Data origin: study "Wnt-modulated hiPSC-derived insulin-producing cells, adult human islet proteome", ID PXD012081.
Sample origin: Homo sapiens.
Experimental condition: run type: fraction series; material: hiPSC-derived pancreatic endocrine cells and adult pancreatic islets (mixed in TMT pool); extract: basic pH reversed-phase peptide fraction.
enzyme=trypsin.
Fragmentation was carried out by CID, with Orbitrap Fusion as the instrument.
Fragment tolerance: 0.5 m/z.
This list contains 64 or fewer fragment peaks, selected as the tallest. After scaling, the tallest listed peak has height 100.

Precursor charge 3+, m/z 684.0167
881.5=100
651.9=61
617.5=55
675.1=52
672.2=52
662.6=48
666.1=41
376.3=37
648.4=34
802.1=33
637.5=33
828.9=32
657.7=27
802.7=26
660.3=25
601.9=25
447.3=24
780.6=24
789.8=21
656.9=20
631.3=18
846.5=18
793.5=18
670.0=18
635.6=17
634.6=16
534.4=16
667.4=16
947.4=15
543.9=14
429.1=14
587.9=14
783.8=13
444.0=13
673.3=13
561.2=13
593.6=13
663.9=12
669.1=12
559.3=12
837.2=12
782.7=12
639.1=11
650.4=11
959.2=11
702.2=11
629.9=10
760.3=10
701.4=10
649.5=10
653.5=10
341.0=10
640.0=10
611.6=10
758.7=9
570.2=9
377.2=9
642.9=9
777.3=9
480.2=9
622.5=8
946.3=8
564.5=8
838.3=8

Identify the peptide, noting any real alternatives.
[TMT6plex]-DVGSEEIQDAENSAK[TMT6plex] - 99%

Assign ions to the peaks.
ion	m/z
y1	376.3
y2	447.3
y3	534.4
y4	648.4
y5	777.3
y10 2+	667.4
b6	846.5
b7 2+	480.2
b9 2+	601.9
b10 2+	637.5
b14-H2O 2+	828.9
y1 M+1	377.2
y4 M+1	649.5

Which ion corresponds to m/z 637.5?
m/z 637.5 is labelled b10 2+, which refers to the first 10 residues (DVGSEEIQDA), charge 2+.

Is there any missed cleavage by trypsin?
There are none.

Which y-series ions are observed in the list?
y1, y2, y3, y4, y5 and y10.

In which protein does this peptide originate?
Centrosome-associated protein ALMS1 (ALMS1, Q8TCU4), residues 2243 to 2257.